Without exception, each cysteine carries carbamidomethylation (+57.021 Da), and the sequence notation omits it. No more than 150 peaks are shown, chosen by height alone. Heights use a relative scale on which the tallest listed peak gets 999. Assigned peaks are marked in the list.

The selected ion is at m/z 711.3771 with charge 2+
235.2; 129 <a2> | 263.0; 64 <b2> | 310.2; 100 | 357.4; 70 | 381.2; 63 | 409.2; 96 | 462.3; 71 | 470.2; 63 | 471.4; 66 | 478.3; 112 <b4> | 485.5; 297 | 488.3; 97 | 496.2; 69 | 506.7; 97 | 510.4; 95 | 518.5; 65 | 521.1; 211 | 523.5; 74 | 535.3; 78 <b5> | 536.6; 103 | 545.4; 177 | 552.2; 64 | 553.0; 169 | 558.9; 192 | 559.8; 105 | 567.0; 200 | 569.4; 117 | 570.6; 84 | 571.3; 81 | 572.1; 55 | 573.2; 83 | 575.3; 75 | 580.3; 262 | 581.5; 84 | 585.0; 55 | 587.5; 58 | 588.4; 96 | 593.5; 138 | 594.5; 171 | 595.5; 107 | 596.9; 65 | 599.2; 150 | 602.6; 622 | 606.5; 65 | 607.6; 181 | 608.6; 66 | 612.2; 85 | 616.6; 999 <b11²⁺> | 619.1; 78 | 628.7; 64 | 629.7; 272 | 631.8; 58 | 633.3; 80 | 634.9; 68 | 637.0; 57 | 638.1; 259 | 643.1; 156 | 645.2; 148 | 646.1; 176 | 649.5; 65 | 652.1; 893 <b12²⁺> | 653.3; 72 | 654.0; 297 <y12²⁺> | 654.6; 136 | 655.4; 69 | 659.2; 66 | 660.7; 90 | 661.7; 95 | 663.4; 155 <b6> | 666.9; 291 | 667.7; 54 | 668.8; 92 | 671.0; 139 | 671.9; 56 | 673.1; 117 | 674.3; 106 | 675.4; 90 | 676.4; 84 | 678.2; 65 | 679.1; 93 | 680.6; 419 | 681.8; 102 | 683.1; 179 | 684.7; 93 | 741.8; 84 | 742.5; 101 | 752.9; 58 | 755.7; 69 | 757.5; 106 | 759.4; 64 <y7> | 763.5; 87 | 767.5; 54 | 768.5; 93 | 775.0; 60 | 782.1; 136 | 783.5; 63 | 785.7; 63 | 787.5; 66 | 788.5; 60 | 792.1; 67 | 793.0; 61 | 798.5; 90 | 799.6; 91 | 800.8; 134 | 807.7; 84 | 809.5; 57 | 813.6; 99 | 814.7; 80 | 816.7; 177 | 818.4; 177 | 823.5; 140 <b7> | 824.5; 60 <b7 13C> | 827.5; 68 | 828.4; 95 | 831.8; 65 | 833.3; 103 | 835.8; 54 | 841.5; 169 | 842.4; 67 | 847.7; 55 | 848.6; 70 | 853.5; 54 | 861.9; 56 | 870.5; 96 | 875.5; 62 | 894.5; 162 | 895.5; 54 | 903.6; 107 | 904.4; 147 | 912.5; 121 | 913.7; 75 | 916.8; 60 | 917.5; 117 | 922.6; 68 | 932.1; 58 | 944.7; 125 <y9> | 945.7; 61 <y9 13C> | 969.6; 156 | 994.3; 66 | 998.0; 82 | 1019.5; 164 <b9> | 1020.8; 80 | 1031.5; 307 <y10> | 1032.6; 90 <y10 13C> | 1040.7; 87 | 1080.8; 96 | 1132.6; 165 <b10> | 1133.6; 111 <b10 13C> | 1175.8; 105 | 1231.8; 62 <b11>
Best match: DFKSGKCPVLVAT (prob. 99%)
PTMs: only the fixed ones
Chemical formula: C63H104N16O19S
Intensity explained: 22%

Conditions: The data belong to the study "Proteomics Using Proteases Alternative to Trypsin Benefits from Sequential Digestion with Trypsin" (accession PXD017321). The specimen is from Schizosaccharomyces pombe OY26. The sample: strain: oy26; material: whole cell lysate; extract: in-gel digest with AspN. Proteins were proteolysed with Asp-N. For these measurements the instrument was LTQ Orbitrap Elite and fragmentation was done by CID. Fragment masses are of low resolution, good to about 0.5 m/z.